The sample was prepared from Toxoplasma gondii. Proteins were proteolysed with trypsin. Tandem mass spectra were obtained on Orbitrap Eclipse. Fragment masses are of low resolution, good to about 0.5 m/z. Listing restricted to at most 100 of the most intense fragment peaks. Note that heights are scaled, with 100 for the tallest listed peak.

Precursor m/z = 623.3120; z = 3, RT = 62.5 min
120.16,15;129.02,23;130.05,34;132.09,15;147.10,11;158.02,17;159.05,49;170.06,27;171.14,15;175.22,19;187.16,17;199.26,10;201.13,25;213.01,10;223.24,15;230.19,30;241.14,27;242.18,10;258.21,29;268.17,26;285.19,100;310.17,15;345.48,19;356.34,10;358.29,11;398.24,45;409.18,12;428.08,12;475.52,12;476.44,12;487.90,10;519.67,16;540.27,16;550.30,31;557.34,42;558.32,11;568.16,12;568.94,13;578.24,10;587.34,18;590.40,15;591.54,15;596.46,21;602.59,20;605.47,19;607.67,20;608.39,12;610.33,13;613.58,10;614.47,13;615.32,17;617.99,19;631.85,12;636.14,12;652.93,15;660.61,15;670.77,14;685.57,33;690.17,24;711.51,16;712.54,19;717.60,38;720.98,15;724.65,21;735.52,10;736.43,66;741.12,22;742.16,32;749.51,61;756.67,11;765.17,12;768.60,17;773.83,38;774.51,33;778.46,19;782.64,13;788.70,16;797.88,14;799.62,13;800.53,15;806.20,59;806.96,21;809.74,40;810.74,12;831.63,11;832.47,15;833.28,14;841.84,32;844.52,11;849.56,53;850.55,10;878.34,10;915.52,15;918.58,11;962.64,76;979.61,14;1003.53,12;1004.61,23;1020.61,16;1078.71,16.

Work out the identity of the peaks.
y1	175.22
y3	345.48
y5	557.34
y6	685.57
y7	832.47
y8	979.61
y9	1078.71
y10++	613.58
y12++	720.98
y13++	749.51
y14++	806.20
y15++	841.84
b2	258.21
a2	230.19
imm(F)	120.16
imm(W)	159.05
y5 isotope	558.32

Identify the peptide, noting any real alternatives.
- WALGNTM[Oxidation]VFM[Oxidation]KPDAVR (99%)

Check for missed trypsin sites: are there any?
There are none.

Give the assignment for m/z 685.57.
Ion: y6. m/z: 685.57. Corresponds to the last 6 residues (KPDAVR), charge 1+.